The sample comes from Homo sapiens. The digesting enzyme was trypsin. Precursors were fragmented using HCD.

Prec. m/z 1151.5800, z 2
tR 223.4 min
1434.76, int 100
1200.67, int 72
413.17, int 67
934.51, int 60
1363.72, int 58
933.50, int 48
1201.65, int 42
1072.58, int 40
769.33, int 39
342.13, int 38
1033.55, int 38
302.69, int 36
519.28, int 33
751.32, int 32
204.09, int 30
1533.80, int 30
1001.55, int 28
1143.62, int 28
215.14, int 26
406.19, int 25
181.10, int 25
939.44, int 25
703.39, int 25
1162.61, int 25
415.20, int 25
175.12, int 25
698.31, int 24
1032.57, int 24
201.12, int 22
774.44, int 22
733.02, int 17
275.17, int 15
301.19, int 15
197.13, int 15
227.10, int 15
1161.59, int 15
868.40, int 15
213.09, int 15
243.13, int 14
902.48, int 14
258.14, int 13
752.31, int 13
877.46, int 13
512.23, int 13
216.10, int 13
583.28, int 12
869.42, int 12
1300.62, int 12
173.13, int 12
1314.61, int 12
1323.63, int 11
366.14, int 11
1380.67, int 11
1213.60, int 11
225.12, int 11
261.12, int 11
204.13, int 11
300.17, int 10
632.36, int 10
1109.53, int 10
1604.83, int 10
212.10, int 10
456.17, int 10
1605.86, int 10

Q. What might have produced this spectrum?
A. (+42.01)-SINPDEAVAYGAAVQAAILSGDK (confidence 99%)

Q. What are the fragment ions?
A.
- 173.13: int(LS-CO)
- 201.12: int(LS)
- 212.10: int(NP)
- 213.09: int(PD)
- 215.14: a2
- 225.12: b2-H2O
- 243.13: b2
- 258.14: int(LSG)
- 342.13: int(PDE)
- 406.19: y4
- 413.17: int(PDEA)
- 456.17: int(NPDE)
- 512.23: int(PDEAV)
- 519.28: y5
- 632.36: y6
- 698.31: b6
- 703.39: y7
- 751.32: b7-H2O
- 752.31: b7-NH3
- 769.33: b7
- 774.44: y8
- 868.40: b8
- 902.48: y9
- 939.44: b9
- 1001.55: y10
- 1072.58: y11
- 1143.62: y12
- 1200.67: y13
- 1363.72: y14
- 1434.76: y15
- 1533.80: y16

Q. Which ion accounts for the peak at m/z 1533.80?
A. m/z 1533.80 is y16: the last 16 residues (VAYGAAVQAAILSGDK), charge 1+.

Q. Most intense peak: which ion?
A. Ion: y15. m/z: 1434.76. Corresponds to the last 15 residues (AYGAAVQAAILSGDK), charge 1+.

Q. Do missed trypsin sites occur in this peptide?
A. No missed cleavages.

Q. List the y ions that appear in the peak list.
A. y4, y5, y6, y7, y8, y9, y10, y11, y12, y13, y14, y15 and y16.